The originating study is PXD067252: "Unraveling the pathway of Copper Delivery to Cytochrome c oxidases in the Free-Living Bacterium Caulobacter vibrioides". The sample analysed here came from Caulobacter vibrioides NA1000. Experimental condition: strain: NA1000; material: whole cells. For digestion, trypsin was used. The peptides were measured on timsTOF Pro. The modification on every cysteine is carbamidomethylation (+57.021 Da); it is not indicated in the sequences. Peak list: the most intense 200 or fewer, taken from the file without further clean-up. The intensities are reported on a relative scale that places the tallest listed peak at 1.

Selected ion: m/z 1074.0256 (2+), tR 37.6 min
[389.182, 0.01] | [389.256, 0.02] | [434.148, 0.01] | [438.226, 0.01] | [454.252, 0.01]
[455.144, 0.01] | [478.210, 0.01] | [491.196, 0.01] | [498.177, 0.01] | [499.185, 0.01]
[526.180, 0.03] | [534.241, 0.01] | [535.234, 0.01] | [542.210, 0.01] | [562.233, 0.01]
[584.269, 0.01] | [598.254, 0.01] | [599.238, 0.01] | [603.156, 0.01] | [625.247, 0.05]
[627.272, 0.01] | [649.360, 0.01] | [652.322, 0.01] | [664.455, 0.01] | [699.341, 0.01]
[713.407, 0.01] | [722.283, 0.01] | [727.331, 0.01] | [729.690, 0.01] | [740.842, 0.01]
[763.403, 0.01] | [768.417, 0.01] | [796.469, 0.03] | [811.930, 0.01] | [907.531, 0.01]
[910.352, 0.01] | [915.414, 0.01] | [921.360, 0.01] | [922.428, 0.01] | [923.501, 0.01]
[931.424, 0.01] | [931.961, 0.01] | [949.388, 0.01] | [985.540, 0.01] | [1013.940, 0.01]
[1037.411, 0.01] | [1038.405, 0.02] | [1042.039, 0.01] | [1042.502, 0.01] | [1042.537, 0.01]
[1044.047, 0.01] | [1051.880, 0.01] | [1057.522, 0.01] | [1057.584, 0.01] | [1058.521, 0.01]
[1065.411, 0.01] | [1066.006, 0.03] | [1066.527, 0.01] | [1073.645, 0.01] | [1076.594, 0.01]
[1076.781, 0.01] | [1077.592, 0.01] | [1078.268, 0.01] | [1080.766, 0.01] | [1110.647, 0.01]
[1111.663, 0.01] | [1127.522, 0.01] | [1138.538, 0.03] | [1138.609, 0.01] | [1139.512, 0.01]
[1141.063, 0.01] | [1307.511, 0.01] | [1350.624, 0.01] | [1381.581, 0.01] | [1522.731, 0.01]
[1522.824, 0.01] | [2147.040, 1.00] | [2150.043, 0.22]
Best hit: M[+15.9949]CFAVPAEDWKPNPVLTR
Confidence: 0.90
Modifications: oxidation on M1
Calculated mass: 2146.0340 Da
Precursor error: +1.2 ppm
Bond coverage: 6 of 17
Protein: Citrate synthase (CCNA_01983, A0A0H3C985)
Fragment annotation: y3 (389.26), b3 (455.14), b4 (526.18), b5 (625.25), y7 (796.47), y8-NH3 (907.53), b9 (1037.41), y9 (1110.65), y13 (1522.82), precursor (2147.04)